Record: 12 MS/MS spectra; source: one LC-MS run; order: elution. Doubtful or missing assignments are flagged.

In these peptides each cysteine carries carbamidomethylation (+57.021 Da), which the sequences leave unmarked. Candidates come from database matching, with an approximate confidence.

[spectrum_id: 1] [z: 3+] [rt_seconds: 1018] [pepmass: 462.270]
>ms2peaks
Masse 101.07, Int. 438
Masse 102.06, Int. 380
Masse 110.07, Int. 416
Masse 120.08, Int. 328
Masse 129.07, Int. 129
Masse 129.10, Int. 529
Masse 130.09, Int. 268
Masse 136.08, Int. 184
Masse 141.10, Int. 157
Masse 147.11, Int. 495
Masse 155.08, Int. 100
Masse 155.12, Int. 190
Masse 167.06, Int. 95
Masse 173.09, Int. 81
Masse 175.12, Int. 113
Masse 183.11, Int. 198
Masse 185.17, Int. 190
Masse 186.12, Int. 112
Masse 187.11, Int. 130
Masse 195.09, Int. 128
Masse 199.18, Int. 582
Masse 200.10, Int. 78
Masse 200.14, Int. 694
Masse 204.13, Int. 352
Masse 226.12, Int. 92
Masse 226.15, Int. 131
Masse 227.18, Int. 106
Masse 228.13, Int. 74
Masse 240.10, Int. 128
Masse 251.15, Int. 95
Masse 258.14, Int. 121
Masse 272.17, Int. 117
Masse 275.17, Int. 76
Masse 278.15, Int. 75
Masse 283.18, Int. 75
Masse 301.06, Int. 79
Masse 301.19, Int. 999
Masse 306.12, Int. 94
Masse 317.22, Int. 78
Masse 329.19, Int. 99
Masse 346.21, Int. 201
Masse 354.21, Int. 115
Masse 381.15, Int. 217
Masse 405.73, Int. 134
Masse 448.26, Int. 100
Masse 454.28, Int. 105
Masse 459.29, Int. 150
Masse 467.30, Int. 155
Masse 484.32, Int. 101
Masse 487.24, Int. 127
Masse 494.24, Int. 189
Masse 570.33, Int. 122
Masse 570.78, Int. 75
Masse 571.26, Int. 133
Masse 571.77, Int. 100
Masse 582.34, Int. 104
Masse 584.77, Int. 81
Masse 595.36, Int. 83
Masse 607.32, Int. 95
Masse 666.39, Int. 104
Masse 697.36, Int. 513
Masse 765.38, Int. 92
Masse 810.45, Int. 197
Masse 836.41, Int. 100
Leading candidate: KPQIQAEQLAQK with an M+3 precursor
Match probability: 99%
Lower-ranked matches: none
Marked peaks: 129.10 = y1-H2O | 147.11 = y1 | 101.07 = Q immonium | 102.06 = E immonium | 130.09 = y1-NH3 | 346.21 = y3 | 467.30 = b4 | 459.29 = y4 | 226.15 = b2 | 570.33 = y5-NH3 | 258.14 = y2-NH3 | 354.21 = b3 | 666.39 = b6 | 595.36 = b5 | 275.17 = y2

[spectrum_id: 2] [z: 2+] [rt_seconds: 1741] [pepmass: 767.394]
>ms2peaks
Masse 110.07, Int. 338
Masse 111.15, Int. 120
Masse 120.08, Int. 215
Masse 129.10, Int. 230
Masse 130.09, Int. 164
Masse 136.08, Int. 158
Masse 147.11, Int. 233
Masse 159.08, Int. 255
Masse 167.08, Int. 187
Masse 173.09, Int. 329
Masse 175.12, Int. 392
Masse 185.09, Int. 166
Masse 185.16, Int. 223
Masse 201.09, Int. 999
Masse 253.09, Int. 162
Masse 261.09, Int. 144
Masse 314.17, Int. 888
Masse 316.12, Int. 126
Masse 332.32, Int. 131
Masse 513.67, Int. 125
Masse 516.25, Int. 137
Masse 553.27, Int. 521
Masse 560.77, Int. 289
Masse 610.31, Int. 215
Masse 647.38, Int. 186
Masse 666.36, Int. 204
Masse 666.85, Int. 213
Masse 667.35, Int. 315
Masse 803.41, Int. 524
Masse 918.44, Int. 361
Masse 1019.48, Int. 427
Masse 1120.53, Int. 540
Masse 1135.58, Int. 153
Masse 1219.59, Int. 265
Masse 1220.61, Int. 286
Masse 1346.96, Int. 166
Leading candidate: AEIVTTDHIGSAYR with an M+1 precursor
Match probability: 99%
Lower-ranked matches: none
Marked peaks: 201.09 = b2 | 314.17 = b3 | 1120.53 = y10 | 803.41 = y7 | 553.27 = y5 | 1019.48 = y9 | 175.12 = y1 | 918.44 = y8 | 110.07 = H immonium | 173.09 = a2 | 667.35 = y12++ M+1 | 560.77 = y10++ | 1219.59 = y11 | 159.08 = int SA | 610.31 = y11++ | 666.85 = y12++ | 666.36 = y6 | 253.09 = int DH | 136.08 = Y immonium

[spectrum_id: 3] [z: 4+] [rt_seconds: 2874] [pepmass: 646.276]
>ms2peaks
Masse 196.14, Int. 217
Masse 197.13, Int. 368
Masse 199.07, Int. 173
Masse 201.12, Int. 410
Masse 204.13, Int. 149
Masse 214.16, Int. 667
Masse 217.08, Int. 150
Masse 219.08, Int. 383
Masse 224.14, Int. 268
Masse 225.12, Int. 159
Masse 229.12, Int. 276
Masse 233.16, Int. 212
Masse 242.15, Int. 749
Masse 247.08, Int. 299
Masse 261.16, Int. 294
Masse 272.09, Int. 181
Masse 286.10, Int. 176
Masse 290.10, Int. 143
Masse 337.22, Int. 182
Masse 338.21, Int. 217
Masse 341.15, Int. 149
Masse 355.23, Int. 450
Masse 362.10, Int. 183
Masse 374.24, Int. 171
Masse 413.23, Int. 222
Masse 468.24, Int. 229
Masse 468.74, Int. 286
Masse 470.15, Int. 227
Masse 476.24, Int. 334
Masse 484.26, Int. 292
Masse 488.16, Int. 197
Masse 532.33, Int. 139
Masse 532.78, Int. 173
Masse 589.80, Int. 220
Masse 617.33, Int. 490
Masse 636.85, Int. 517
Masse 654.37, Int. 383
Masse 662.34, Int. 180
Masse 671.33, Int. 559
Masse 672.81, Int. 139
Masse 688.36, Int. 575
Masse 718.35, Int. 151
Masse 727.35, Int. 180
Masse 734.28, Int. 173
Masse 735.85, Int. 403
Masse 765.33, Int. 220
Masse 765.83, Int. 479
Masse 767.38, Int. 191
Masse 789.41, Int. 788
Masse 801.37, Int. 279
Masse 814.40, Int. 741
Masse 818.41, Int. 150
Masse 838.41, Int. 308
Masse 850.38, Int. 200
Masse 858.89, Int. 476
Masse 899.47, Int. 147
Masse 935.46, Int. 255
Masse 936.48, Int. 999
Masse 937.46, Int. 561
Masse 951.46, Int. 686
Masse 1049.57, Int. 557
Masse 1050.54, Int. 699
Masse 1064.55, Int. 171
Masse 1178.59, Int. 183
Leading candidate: ESSSDLDMDMEYNIHCGIAHTR with an M+1 precursor
Match probability: 99%
Lower-ranked matches: none
Marked peaks: 242.15 = int GIA | 814.40 = y7 | 951.46 = y8 | 671.33 = y11++ | 858.89 = y14++ | 735.85 = y12++ | 654.37 = y6 | 476.24 = y8++ | 484.26 = y4 | 801.37 = y13++ | 413.23 = y3 | 589.80 = y10++ | 488.16 = b5-H2O | 362.10 = int DMD | 1178.59 = y10 | 272.09 = int SSD-H2O | 727.35 = y12-NH3++ | 286.10 = b3-H2O | 199.07 = b2-H2O | 734.28 = b7 | 532.78 = y9++ | 1064.55 = y9 | 217.08 = b2 | 290.10 = int SSD

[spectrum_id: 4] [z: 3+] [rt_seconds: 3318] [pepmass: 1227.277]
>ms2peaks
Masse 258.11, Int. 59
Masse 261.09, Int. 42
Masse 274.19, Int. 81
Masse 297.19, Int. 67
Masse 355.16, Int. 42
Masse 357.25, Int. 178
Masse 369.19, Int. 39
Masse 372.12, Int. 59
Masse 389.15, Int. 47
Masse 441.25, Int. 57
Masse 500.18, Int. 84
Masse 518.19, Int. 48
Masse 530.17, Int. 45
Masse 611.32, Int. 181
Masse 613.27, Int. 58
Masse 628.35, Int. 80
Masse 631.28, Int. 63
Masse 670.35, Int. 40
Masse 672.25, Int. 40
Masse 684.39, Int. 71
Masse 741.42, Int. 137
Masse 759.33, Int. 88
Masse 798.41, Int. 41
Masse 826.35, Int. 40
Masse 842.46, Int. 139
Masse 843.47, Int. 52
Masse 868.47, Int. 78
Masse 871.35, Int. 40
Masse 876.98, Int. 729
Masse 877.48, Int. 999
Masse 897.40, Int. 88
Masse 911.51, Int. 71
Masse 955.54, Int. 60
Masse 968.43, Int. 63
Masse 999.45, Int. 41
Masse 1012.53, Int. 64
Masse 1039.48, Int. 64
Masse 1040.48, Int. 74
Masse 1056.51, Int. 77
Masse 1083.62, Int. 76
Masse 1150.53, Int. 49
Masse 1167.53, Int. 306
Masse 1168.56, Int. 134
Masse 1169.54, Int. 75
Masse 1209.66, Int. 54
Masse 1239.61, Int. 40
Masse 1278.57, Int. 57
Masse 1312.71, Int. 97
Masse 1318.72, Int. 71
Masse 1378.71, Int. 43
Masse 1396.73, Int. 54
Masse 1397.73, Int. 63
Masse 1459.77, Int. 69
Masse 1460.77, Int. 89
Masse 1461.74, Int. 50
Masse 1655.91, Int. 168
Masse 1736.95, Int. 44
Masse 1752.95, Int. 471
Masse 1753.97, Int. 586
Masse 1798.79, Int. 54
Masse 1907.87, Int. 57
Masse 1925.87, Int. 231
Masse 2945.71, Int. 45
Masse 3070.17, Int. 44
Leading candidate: EMEQLQPAKPSDDDAAAQPPVFTQQLTGPTEPLK with an M+2 precursor
Match probability: 90%
Lower-ranked matches: none
Marked peaks: 877.48 = y16++ M+1 | 876.98 = y16++ | 1752.95 = y16 | 1925.87 = b18 | 357.25 = y3 | 1655.91 = y15 | 842.46 = y8 | 741.42 = y7 | 1312.71 = y12 | 1460.77 = y13 M+1 | 759.33 = b6 | 500.18 = b4-H2O | 868.47 = y16-NH3++ | 1083.62 = y10 | 684.39 = y6 | 1459.77 = y13 | 297.19 = int PAK | 631.28 = b5 | 955.54 = y9 | 372.12 = b3-H2O | 258.11 = int EQ | 613.27 = b5-H2O | 1907.87 = b18-H2O | 441.25 = int PPVF | 518.19 = b4 | 389.15 = int MEQ | 530.17 = int PSDDD | 261.09 = b2 | 1239.61 = b11

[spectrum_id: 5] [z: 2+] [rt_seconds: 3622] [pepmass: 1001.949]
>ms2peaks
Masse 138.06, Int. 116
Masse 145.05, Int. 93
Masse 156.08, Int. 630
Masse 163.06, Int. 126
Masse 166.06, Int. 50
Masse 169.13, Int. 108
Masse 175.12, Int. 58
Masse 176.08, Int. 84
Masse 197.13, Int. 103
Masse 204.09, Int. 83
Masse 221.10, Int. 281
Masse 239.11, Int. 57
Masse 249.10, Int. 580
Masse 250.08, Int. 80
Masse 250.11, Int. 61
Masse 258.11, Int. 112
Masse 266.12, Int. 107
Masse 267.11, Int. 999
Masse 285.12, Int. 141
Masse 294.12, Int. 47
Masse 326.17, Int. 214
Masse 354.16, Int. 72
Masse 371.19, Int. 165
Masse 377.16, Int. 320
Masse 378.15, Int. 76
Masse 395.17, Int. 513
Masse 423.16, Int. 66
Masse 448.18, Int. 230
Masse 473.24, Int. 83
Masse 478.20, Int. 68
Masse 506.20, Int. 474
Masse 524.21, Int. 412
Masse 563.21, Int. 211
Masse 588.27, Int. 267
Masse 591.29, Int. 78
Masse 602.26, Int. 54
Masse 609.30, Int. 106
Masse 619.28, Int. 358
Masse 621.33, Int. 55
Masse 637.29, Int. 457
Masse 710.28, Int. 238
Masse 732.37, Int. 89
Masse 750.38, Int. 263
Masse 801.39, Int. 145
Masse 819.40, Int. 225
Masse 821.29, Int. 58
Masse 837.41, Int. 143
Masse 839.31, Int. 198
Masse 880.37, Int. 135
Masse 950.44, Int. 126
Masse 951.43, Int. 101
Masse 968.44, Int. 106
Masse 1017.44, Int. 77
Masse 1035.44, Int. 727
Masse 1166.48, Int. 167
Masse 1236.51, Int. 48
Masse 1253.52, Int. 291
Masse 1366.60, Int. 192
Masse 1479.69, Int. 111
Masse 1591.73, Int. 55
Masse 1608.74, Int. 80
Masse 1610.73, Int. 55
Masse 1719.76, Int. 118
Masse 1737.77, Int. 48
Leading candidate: EHQELLSMPVEFDYEH
Match probability: 99%
Lower-ranked matches: none
Marked peaks: 267.11 = b2 | 1035.44 = y8 | 156.08 = y1 | 249.10 = b2-H2O | 395.17 = b3 | 506.20 = b4-H2O | 637.29 = b5 | 524.21 = b4 | 619.28 = b5-H2O | 377.16 = b3-H2O | 1253.52 = y10 | 588.27 = int PVEFD | 750.38 = b6 | 710.28 = y5 | 448.18 = y3 | 819.40 = b7-H2O | 326.17 = int PVE | 563.21 = y4 | 839.31 = y6 | 1366.60 = y11 | 1166.48 = y9 | 371.19 = int QEL | 837.41 = b7 | 285.12 = y2 | 950.44 = b8-H2O | 1719.76 = y14-NH3 | 258.11 = int QE | 1479.69 = y12 | 169.13 = int PV-CO | 266.12 = int HQ | 609.30 = a5 | 968.44 = b8 | 197.13 = int PV | 732.37 = b6-H2O | 1017.44 = y8-H2O | 239.11 = a2

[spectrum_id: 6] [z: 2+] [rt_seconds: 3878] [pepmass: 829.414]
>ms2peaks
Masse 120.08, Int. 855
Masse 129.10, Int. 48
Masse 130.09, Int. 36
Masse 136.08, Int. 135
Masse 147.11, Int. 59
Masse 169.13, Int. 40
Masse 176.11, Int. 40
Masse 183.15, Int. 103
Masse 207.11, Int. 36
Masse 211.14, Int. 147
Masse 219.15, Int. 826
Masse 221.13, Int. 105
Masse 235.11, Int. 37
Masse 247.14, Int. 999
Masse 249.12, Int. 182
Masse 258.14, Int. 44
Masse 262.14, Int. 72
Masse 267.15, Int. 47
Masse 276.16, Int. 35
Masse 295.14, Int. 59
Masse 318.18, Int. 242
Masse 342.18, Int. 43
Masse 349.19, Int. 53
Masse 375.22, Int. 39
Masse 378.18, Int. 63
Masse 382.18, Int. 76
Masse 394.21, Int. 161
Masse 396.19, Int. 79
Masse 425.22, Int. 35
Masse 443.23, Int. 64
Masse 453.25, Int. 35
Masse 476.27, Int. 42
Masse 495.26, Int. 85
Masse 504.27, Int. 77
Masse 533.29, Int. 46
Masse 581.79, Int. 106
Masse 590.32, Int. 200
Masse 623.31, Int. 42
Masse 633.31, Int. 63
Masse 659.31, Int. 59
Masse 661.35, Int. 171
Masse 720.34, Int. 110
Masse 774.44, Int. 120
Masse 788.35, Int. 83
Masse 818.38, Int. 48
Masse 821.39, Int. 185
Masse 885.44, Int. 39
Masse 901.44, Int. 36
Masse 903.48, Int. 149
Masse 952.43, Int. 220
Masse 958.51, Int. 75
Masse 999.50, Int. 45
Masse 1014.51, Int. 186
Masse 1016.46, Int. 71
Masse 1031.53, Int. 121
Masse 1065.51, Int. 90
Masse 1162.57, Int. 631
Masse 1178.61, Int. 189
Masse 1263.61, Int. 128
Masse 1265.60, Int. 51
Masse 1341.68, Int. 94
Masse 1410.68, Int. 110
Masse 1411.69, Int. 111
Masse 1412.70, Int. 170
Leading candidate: VFFTPLMTSEELDK with an M+1 precursor
Match probability: 99%
Lower-ranked matches: none
Marked peaks: 247.14 = b2 | 120.08 = F immonium | 219.15 = a2 | 1162.57 = y10 | 952.43 = y8 | 821.39 = y7 | 249.12 = int FT | 1412.70 = y12 M+2 | 394.21 = b3 | 211.14 = int PL | 1263.61 = y11 | 1411.69 = y12 M+1 | 1410.68 = y12 | 720.34 = y6 | 581.79 = y10++ | 221.13 = int FT-CO | 183.15 = int PL-CO | 1065.51 = y9 | 495.26 = b4 | 396.19 = int FFT | 504.27 = y4 | 262.14 = y2 | 443.23 = int TPLM | 378.18 = int FFT-H2O | 633.31 = y5 | 295.14 = int FF | 659.31 = int PLMTSE | 147.11 = y1 | 129.10 = y1-H2O | 267.15 = int FF-CO | 342.18 = int PLM | 623.31 = y11-H2O++ | 375.22 = y3 | 130.09 = y1-NH3

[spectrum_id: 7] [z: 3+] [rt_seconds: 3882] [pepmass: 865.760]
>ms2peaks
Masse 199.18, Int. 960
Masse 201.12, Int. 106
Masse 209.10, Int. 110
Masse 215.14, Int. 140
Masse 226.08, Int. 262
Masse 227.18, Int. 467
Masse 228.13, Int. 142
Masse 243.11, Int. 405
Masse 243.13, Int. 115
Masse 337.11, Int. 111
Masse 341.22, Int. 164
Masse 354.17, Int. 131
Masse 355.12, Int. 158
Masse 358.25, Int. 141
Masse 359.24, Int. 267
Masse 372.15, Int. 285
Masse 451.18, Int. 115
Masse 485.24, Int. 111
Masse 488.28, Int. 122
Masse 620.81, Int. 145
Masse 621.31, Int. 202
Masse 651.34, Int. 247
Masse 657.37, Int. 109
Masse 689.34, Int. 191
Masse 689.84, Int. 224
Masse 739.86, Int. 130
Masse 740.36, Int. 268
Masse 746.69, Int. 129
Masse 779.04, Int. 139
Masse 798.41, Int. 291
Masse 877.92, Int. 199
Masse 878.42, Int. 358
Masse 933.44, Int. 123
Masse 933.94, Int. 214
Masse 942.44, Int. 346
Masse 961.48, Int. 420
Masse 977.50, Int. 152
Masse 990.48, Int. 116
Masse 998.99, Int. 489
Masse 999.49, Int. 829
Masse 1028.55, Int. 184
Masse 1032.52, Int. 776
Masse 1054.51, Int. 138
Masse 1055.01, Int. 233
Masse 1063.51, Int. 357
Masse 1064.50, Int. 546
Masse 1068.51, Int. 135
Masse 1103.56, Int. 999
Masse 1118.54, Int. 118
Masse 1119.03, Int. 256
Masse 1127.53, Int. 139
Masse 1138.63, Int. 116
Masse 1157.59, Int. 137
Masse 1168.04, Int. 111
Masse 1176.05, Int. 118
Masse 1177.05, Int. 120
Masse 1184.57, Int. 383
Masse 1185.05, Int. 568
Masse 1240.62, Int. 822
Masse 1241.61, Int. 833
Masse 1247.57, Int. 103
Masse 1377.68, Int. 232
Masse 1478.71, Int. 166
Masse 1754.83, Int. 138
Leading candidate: LLNQELEFETHHAAYFYEAIR with an M+1 precursor
Match probability: 60%
Lower-ranked matches: LLNQ(+0.98)ELEFETHHAAYFYEAIR (prob. 15%); LLN(+0.98)QELEFETHHAAYFYEAIR (prob. 15%)
Marked peaks for the leading candidate: 1103.56 = y9 | 199.18 = a2 | 1241.61 = y10 M+1 | 999.49 = y16++ M+1 | 1240.62 = y10 | 1032.52 = y8 | 998.99 = y16++ | 227.18 = b2 | 961.48 = y7 | 243.11 = int NQ | 1184.57 = y19++ | 878.42 = y14++ M+1 | 1063.51 = y17++ | 942.44 = y15++ | 798.41 = y6 | 372.15 = int NQE | 359.24 = y3 | 1119.03 = y18-NH3++ | 651.34 = y5 | 1055.01 = y17-NH3++ | 1377.68 = y11 | 689.84 = y11++ M+1 | 933.94 = y15-NH3++ | 621.31 = y10++ M+1 | 877.92 = y14++ | 689.34 = y11++ | 1478.71 = y12 | 341.22 = b3 | 620.81 = y10++ | 228.13 = int LN | 215.14 = int EL-CO | 1127.53 = y18++ | 1754.83 = y14 | 1054.51 = y17-H2O++ | 739.86 = y12++ | 933.44 = y15-H2O++ | 488.28 = y4 | 1118.54 = b18++ | 1176.05 = y19-NH3++ | 990.48 = y16-NH3++ | 243.13 = int EL | 485.24 = int LNQE | 209.10 = int HA

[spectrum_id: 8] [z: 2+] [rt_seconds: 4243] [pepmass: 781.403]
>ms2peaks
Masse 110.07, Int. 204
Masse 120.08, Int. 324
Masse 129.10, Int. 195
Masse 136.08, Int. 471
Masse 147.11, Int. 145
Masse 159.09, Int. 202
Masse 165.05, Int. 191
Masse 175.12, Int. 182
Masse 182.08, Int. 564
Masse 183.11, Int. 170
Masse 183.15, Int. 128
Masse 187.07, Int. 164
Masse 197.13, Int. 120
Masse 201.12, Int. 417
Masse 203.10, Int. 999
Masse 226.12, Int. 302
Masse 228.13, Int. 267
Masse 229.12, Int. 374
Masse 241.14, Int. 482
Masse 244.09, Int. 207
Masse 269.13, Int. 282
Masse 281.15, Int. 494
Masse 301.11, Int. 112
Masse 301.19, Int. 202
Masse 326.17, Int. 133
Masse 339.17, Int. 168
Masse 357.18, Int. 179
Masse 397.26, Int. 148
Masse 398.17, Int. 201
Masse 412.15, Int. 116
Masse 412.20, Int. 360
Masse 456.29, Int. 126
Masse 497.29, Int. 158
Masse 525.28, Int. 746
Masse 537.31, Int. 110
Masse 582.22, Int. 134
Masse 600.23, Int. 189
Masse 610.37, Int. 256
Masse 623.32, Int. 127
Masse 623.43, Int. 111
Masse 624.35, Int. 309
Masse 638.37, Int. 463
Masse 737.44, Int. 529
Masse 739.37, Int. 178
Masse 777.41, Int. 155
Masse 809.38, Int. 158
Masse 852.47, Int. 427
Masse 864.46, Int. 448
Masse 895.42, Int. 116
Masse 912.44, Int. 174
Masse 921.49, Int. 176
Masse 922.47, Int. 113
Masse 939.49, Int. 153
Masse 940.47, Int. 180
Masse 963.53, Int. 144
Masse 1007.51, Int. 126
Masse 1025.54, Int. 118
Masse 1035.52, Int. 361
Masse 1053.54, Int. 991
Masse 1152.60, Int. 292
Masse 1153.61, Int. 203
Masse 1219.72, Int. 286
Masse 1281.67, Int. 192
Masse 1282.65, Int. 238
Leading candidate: IPQWIVDSNVEVY
Match probability: 99%
Lower-ranked matches: none
Marked peaks: 1053.54 = b9 | 525.28 = b4 | 182.08 = y1 | 737.44 = b6 | 281.15 = y2 | 136.08 = Y immonium | 638.37 = b5 | 852.47 = b7 | 1035.52 = b9-H2O | 412.20 = int PQW | 624.35 = int PQWIV | 1152.60 = b10 | 610.37 = a5 | 159.09 = W immonium | 1281.67 = b11 | 921.49 = b8-H2O | 497.29 = a4 | 939.49 = b8 | 183.15 = a2 | 623.32 = y5 | 922.47 = b8-NH3

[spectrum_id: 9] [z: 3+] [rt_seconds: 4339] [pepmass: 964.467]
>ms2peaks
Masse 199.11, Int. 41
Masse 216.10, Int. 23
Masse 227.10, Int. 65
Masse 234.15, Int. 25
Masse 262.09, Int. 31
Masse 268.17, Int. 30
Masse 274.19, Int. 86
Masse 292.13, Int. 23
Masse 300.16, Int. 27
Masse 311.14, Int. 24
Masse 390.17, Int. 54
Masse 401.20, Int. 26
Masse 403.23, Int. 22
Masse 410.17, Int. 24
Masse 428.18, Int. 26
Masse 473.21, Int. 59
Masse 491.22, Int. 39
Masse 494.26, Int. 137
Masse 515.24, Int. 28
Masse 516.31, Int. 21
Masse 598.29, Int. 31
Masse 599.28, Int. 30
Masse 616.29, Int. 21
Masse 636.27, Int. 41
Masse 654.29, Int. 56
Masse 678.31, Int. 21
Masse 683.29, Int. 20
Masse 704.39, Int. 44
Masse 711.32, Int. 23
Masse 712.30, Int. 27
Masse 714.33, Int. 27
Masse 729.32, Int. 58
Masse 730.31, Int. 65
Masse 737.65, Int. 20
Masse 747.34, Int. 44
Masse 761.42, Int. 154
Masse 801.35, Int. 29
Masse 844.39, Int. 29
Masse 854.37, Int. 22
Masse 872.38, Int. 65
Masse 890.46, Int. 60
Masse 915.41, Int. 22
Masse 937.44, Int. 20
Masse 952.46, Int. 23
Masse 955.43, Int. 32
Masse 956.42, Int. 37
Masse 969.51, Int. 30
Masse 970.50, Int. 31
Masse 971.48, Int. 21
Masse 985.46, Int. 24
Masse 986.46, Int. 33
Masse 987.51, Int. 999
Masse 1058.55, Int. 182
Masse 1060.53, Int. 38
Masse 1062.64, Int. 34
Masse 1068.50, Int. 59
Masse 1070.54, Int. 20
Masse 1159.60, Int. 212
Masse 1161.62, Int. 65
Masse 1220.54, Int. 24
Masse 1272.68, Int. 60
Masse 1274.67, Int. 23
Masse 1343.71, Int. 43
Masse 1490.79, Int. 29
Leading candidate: GIETNTMPEYTYFALTAPEGSTIEVR with an M+1 precursor
Match probability: 99%
Lower-ranked matches: none
Marked peaks: 987.51 = y9 | 1159.60 = y11 | 1058.55 = y10 | 761.42 = y7 | 494.26 = y9++ | 274.19 = y2 | 227.10 = int PE | 730.31 = b7-NH3 | 890.46 = y8 | 1272.68 = y12 | 729.32 = b7-H2O | 390.17 = int PEY | 747.34 = b7 | 704.39 = y6 | 1343.71 = y13 | 199.11 = int PE-CO | 491.22 = int PEYT | 956.42 = b9-NH3 | 955.43 = b9-H2O | 598.29 = b6-H2O | 970.50 = y9-NH3 | 969.51 = y9-H2O | 1490.79 = y14 | 801.35 = int PEYTYF | 844.39 = b8 | 515.24 = b5 | 300.16 = b3 | 401.20 = b4 | 311.14 = int YF | 216.10 = int TN | 403.23 = y3 | 616.29 = b6 | 516.31 = y4

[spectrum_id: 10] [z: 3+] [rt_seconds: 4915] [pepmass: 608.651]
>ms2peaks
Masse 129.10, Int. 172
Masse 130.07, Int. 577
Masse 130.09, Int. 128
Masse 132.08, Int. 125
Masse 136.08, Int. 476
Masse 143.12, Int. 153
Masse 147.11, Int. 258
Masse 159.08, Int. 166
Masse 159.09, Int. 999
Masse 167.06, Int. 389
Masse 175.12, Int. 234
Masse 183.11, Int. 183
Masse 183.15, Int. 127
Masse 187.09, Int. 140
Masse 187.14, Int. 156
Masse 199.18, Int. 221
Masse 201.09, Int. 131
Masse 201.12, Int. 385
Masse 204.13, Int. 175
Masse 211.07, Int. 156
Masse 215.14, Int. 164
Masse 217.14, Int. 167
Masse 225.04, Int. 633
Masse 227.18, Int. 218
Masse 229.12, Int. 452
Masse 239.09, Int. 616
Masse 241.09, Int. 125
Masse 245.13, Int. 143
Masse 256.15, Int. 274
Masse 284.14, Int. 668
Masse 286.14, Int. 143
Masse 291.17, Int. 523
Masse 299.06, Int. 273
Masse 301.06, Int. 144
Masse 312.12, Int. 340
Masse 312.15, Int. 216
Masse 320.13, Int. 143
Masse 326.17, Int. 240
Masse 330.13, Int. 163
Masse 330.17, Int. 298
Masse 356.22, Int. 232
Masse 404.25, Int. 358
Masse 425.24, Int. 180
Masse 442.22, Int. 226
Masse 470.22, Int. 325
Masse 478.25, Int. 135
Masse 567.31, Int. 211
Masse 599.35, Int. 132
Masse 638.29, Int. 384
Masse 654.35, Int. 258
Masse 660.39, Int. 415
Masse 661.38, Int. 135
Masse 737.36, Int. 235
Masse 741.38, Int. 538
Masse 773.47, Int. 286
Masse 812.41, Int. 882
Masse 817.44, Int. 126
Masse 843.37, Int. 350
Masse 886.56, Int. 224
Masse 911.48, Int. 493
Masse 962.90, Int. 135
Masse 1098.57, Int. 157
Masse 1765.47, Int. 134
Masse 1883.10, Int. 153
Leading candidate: LDTLPWWVASSYLSGK with an M+1 precursor
Match probability: 99%
Lower-ranked matches: none
Marked peaks: 159.09 = W immonium | 812.41 = y8 | 741.38 = y7 | 291.17 = y3 | 911.48 = y9 | 136.08 = Y immonium | 229.12 = b2 | 201.12 = a2 | 404.25 = y4 | 470.22 = int PWW | 330.17 = b3 | 654.35 = y6 | 147.11 = y1 | 312.15 = b3-H2O | 567.31 = y5 | 425.24 = b4-H2O | 204.13 = y2 | 129.10 = y1-H2O | 130.09 = y1-NH3

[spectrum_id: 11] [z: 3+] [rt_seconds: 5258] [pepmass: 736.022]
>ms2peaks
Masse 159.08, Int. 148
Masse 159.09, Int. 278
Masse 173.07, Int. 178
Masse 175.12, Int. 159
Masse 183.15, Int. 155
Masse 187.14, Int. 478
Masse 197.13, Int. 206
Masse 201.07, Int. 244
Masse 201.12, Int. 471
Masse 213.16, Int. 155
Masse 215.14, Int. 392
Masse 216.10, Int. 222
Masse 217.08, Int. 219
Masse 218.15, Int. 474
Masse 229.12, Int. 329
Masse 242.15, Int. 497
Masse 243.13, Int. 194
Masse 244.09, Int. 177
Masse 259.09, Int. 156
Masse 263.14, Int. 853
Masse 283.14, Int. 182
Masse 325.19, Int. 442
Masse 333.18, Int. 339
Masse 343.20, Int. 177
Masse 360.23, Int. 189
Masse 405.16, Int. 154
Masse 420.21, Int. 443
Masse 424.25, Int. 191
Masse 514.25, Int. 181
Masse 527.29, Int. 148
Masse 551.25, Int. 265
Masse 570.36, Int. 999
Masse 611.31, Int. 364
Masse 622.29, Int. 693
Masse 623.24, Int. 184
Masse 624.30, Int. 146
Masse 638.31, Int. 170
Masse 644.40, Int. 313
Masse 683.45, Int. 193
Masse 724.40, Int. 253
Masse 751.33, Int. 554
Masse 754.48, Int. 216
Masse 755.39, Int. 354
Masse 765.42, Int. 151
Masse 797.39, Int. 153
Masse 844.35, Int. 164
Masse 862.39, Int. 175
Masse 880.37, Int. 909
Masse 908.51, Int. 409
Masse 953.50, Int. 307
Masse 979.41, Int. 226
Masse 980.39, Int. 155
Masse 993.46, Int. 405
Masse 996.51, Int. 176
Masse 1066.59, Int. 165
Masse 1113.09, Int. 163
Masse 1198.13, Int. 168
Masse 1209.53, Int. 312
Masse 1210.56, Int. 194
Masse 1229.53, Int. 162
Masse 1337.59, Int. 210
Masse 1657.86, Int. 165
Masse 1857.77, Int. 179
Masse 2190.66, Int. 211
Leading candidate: VEGDLQLLQSEIEEAMSDAK with an M+1 precursor
Match probability: 55%
Lower-ranked matches: VEGDLQLLQ(+0.98)SEIEEAMSDAK (prob. 30%)
The 1 Da shift has two readings: isotope or deamidation.
Marked peaks for the leading candidate: 880.37 = y8 | 622.29 = y6 | 751.33 = y7 | 218.15 = y2 | 201.12 = a2 | 420.21 = y4 | 993.46 = y9 | 755.39 = b7 | 333.18 = y3 | 229.12 = b2 | 1209.53 = y11 | 551.25 = y5 | 1337.59 = y12 | 514.25 = b5 | 624.30 = b6-H2O

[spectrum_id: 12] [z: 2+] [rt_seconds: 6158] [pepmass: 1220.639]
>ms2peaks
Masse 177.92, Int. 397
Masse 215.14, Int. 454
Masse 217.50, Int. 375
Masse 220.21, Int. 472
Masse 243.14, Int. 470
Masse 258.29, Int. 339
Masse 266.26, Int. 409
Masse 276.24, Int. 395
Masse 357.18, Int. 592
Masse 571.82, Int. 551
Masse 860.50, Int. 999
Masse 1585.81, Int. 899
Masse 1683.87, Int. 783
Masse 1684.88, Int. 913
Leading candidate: LENINTAVDDIFYAGTGMLLLR with an M+1 precursor
Match probability: 60%
Lower-ranked matches: none
Marked peaks: 860.50 = y8 | 1684.88 = y15 M+1 | 1683.87 = y15 | 357.18 = b3 | 243.14 = b2 | 215.14 = a2

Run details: Protease: trypsin. Fragmentation by HCD.